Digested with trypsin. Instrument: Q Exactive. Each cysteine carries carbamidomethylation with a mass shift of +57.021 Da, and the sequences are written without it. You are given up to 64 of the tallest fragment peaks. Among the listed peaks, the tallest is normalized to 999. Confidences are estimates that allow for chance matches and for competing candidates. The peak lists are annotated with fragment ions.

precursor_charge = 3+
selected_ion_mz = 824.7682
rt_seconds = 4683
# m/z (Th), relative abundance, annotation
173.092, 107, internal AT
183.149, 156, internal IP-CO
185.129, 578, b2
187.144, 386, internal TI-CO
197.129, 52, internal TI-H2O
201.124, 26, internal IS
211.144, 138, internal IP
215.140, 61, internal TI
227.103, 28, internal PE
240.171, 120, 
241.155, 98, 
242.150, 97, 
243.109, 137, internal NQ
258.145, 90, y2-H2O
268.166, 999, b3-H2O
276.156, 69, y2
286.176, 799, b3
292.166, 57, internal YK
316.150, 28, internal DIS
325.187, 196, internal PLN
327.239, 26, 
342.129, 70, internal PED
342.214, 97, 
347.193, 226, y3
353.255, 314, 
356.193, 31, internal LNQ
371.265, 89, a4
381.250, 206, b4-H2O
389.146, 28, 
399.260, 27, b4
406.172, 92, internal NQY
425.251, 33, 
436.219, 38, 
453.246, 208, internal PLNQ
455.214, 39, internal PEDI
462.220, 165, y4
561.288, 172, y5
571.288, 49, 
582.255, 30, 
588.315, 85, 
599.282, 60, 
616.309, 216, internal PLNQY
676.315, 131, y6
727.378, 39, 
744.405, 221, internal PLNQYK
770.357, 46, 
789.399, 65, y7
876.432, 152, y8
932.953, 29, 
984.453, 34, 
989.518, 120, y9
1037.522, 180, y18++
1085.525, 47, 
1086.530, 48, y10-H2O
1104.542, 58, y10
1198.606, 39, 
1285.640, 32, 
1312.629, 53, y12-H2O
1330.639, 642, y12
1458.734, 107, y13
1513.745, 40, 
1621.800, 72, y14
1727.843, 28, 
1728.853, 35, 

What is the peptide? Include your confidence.
1. IATIPLNQYKPEDISLDVDAEK: 0.99

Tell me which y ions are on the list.
y2, y3, y4, y5, y6, y7, y8, y9, y10, y12, y13, y14 and y18.

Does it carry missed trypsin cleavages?
No site was missed.